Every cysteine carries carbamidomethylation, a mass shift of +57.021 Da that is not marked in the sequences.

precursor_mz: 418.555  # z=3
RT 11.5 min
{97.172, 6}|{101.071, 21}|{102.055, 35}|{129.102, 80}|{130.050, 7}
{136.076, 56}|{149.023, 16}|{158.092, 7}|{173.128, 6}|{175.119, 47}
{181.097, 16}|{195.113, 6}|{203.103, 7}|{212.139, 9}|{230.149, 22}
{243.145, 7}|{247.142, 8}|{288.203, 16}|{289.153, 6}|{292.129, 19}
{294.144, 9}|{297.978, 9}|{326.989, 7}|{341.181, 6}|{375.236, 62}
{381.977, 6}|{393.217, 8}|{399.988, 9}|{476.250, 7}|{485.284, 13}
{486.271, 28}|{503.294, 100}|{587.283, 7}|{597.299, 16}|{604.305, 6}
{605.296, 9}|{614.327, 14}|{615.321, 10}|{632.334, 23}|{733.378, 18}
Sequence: TKYQTEQSLR [98%]
Monoisotopic mass: 1252.6412 Da
Share of listed intensity explained: 68%
Bond coverage: 8 of 9
Source protein: Keratin, type I cuticular Ha3-II (KRT33B, Q14525)
Organism: Homo sapiens
Residues the ladder does not order: T1-K2
Matched peaks: y4 = 503.294, y3 = 375.236, Y immonium = 136.076, y1 = 175.119, E immonium = 102.055, y4-NH3 = 486.271, y5 = 632.334, b2 = 230.149, Q immonium = 101.071, internal YQ = 292.129, y6 = 733.378, y2 = 288.203, y5-H2O = 614.327, y4-H2O = 485.284, b2-H2O = 212.139, b5-NH3 = 605.296, b3 = 393.217, y1-NH3 = 158.092, y4-H2O++ = 243.145, b5-H2O = 604.305

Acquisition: Taxon: Homo sapiens. Sample conditions: material: hair. The protease used was trypsin. The mass spectrometer used was Q Exactive, with HCD as the fragmentation method.